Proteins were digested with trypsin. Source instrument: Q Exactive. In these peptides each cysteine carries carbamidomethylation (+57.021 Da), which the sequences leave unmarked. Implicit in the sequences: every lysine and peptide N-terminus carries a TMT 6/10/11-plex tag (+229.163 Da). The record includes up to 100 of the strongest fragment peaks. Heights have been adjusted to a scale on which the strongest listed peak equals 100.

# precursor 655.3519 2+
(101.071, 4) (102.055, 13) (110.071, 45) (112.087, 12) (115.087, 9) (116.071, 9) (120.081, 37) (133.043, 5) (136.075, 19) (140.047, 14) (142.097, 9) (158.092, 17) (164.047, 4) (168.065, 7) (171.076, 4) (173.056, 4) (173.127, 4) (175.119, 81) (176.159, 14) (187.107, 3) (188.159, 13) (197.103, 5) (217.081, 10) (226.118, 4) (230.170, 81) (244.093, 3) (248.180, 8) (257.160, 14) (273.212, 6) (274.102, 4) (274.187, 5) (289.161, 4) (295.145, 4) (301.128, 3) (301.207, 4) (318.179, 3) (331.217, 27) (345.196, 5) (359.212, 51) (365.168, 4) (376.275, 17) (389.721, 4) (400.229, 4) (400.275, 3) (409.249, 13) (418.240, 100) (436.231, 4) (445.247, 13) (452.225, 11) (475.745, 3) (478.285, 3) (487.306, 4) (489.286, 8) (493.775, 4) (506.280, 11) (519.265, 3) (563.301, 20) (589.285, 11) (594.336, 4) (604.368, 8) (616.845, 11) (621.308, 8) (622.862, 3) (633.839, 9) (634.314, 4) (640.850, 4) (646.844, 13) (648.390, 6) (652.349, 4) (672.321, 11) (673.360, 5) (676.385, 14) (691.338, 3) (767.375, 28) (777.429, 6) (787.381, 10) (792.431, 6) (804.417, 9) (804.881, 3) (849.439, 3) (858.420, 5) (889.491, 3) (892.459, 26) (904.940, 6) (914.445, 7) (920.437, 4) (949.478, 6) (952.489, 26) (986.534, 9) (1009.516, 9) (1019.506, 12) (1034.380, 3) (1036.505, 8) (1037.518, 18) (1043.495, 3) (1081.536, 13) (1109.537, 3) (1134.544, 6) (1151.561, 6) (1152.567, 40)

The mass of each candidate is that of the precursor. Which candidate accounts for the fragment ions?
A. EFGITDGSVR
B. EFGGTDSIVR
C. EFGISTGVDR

A, EFGITDGSVR. Counting the matched b and y ions gives 13 for A, 7 for B and 7 for C.

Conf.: secure
Annotation:
m/z 418.240: y4
m/z 230.170: tag ion
m/z 175.119: y1
m/z 359.212: b1
m/z 120.081: immonium F
m/z 331.217: a1
m/z 892.459: b6
m/z 563.301: b3
m/z 158.092: y1-NH3
m/z 257.160: y2-NH3
m/z 676.385: b4
m/z 102.055: immonium E
m/z 112.087: immonium R-NH3
m/z 506.280: b2
m/z 804.417: y8
m/z 1036.505: b8
m/z 648.390: a4
m/z 949.478: b7
m/z 777.429: b5
m/z 274.187: y2
m/z 274.102: TDG internal
m/z 400.229: y4-H2O
m/z 634.314: y6
m/z 478.285: a2
m/z 318.179: FGI internal